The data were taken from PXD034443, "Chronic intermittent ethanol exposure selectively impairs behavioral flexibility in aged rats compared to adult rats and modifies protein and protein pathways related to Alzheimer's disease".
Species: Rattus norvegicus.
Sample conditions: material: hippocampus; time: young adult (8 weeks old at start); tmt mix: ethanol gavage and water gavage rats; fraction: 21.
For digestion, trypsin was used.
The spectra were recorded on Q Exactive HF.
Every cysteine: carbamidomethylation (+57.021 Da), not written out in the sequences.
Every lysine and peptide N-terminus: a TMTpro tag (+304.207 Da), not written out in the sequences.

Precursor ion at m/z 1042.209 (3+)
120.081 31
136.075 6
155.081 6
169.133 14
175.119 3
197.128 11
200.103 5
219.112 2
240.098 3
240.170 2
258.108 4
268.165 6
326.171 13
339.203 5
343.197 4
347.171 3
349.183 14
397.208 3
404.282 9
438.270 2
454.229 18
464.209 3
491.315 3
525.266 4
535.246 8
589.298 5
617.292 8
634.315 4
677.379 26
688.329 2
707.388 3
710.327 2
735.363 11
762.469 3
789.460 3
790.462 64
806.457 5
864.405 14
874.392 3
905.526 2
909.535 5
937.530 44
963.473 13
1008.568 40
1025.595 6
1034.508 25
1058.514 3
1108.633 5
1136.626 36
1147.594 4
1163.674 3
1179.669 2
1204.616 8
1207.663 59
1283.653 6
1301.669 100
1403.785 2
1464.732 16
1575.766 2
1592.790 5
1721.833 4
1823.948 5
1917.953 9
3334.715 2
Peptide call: VSGELFAQAPVEQYPGIAVETVADSSR
Posterior probability: 99%
Elemental formula: C132[13C]7H219N33[15N]2O46; Theoretical neutral mass: 3123.6049 Da; Matched intensity: 93%; Backbone bonds with an ion: 23 of 26; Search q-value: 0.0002; Observed mass: 3123.605 Da; Residues whose order the peaks leave open: G3-E4, P10-V11
Marked peaks: 1301.669 -> y13 | 790.462 -> b5 | 1207.663 -> b9 | 937.530 -> b6 | 1008.568 -> b7 | 1136.626 -> b8 | 120.081 -> imm. F | 677.379 -> b4 | 1034.508 -> y10 | 454.229 -> internal-PVEQ | 1464.732 -> y14 | 169.133 -> internal-PV-CO | 349.183 -> y3 | 864.405 -> y8 | 326.171 -> internal-PVE | 963.473 -> y9 | 197.128 -> internal-PV | 735.363 -> y7 | 1917.953 -> y18 | 404.282 -> b1 | 1204.616 -> y12 | 617.292 -> y6-NH3 | 535.246 -> y5 | 268.165 -> internal-APV | 155.081 -> internal-PG | 136.075 -> imm. Y | 1283.653 -> y13-H2O | 339.203 -> internal-PGIA | 200.103 -> internal-AQ | 1823.948 -> b14 | 1592.790 -> y15 | 1108.633 -> a8 | 909.535 -> a6 | 634.315 -> y6 | 1147.594 -> y11 | 1721.833 -> y16 | 258.108 -> internal-EQ | 464.209 -> y4 | 175.119 -> y1 | 491.315 -> b2 | 397.208 -> internal-APVE | 762.469 -> a5 | 347.171 -> internal-FAQ | 240.098 -> internal-EQ-H2O | 1179.669 -> a9 | 1575.766 -> y15-NH3 | 438.270 -> internal-PGIAV | 1403.785 -> b11 | 219.112 -> internal-FA